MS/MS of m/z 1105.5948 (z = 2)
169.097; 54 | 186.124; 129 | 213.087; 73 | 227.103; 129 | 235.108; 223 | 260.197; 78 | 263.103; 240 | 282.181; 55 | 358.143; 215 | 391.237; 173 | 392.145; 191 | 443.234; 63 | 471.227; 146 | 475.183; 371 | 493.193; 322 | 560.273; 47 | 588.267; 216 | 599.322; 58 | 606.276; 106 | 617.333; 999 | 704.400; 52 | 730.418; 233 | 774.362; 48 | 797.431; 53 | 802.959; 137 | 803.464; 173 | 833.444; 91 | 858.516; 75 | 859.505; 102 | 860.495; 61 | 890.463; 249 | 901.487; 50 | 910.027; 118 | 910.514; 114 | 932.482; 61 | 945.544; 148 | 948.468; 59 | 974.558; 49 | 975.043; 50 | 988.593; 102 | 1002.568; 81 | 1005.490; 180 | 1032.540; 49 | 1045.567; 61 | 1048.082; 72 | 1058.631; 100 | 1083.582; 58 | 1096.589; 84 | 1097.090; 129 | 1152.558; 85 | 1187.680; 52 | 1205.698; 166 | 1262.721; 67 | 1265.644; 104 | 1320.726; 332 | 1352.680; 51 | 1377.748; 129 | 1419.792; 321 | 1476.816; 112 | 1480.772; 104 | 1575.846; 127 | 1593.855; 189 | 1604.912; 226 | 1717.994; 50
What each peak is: y2 260.197, y3 391.237, y5 617.333, y6 730.418, y7 858.516, y8 945.544, y9 1058.631, y10 1205.698, y11 1320.726, y12 1419.792, y13 1604.912, y13^2 802.959, y14 1717.994, y14^2 859.505, y15^2 910.027, y17^2 1048.082, b2 263.103, b3 392.145, b4 493.193, b5 606.276, b7 890.463, b8 1005.490, b9 1152.558, b10 1265.644, b11 1352.680, b12 1480.772, b13 1593.855, b13^2 797.431, b17^2 1032.540, y5-H2O 599.322, y10-H2O 1187.680, b4-H2O 475.183, b5-H2O 588.267, b6-NH3 774.362, b13-H2O 1575.846, a2 235.108, p-H2O^2 1096.589, p-NH3^2 1097.090, PE internal 227.103, PEM internal 358.143, LPEM internal 471.227, y13^2 M+1 803.464
Best match: DFETLK[Carbamidomethyl]VDFLSKLPEMLK, 0.60 / DFETLKVD[Carbamidomethyl]FLSKLPEMLK, 0.10
The fragments leave the site open.

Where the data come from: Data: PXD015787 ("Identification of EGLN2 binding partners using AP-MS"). Organism(s): Homo sapiens. Digested with trypsin. Acquired on Q Exactive with HCD.